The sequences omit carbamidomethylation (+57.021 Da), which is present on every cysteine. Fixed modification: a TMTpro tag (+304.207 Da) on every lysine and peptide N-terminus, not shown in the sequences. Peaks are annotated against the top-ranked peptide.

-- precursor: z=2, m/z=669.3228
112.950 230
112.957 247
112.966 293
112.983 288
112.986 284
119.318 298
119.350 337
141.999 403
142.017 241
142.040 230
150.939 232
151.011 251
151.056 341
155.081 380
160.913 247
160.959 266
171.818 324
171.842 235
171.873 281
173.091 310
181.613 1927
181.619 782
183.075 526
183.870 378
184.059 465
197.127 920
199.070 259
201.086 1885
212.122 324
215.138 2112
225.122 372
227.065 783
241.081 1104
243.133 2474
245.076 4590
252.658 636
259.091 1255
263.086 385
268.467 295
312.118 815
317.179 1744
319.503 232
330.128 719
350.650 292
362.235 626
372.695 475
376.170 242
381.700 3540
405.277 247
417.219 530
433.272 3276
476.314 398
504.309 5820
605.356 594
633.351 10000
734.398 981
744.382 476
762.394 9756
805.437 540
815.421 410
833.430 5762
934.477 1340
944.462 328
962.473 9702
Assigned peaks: y2 +ED (263.09), y3 +L (376.17), b1 +G (362.24), b2 +A (433.27), b3 +A (504.31), b4 +E (633.35), b5 +E (762.39), b6 +A (833.43), b7 +E (962.47), y2-H2O (245.08), b5-H2O (744.38), b6-H2O (815.42), b7-H2O (944.46), a2 (405.28), a3 (476.31), a4 (605.36), a5 (734.40), a6 (805.44), a7 (934.48), int. AE-CO (173.09), int. AE-H2O (183.08), int. AE (201.09), int. EL-CO (215.14), int. EL-H2O (225.12), int. EE-H2O (241.08), int. EL (243.13), int. EE (259.09), int. AEE-H2O (312.12), int. AEE (330.13)
Rank 1: GAAEEAELED (prob. 99%)
Modified residues: only the fixed ones | Molecular formula: C49[13C]7H89N11[15N]2O24 | Calculated mass: 1336.6319 Da | Mass error: -0.6 ppm | Explained intensity: 78% | Cleavages seen: 8 of 9 | Protein match: Tuftelin-interacting protein 11 (TFIP11, Q9UBB9) | Taxon: Homo sapiens | Neutral mass: 1336.631 Da | Peptide ends: one end was not made by the enzyme | Residues whose order the peaks leave open: E9-D10

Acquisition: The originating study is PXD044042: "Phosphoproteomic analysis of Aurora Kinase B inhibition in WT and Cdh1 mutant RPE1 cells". The biological material was derived from Homo sapiens. Sample conditions: strain: RPE1; material: cells; tmt mix: wild type and Cdh1 mutant, barasertib and untreated. The digest was prepared with trypsin. Mass spectrometer: Orbitrap Eclipse. Fragmentation method: HCD.